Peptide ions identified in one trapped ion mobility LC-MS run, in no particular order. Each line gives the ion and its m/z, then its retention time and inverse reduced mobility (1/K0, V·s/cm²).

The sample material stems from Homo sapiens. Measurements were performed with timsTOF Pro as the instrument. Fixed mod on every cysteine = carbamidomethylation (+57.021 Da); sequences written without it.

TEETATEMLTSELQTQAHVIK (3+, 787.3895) RT 73.0 min; 1/K0 = 1.018
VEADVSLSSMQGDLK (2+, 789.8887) RT 57.8 min; 1/K0 = 1.039
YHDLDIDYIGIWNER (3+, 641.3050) RT 77.9 min; 1/K0 = 0.858
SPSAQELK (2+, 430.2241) RT 15.9 min; 1/K0 = 0.775
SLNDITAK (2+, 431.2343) RT 25.7 min; 1/K0 = 0.788
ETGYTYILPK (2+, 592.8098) RT 52.0 min; 1/K0 = 0.940
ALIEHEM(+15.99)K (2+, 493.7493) RT 11.0 min; 1/K0 = 0.853
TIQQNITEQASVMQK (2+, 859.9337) RT 47.2 min; 1/K0 = 1.091
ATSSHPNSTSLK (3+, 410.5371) RT 1.8 min; 1/K0 = 0.758
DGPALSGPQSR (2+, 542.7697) RT 26.4 min; 1/K0 = 0.847
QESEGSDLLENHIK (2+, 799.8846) RT 38.8 min; 1/K0 = 1.054
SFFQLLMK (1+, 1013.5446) RT 80.6 min; 1/K0 = 1.232
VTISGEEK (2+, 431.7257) RT 17.6 min; 1/K0 = 0.793
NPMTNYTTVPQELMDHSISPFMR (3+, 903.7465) RT 88.5 min; 1/K0 = 0.972
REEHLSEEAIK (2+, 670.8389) RT 19.1 min; 1/K0 = 0.959
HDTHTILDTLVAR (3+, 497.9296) RT 54.3 min; 1/K0 = 0.815
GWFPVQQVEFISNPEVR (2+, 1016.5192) RT 89.2 min; 1/K0 = 1.184
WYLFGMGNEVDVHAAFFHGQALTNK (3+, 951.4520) RT 86.6 min; 1/K0 = 1.172
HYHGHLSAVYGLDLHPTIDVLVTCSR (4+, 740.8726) RT 67.3 min; 1/K0 = 0.995
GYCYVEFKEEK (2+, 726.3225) RT 37.6 min; 1/K0 = 1.045
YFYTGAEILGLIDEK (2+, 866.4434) RT 94.1 min; 1/K0 = 1.097
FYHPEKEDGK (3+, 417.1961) RT 14.4 min; 1/K0 = 0.763
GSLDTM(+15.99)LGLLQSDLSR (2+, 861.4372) RT 76.5 min; 1/K0 = 1.117
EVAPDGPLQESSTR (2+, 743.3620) RT 35.7 min; 1/K0 = 0.993
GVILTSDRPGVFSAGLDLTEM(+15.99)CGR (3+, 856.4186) RT 73.8 min; 1/K0 = 0.992
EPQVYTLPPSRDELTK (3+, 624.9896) RT 48.2 min; 1/K0 = 0.837
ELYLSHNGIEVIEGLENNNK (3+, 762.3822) RT 72.5 min; 1/K0 = 1.036
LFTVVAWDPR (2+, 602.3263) RT 73.4 min; 1/K0 = 0.945
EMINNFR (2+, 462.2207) RT 34.2 min; 1/K0 = 0.823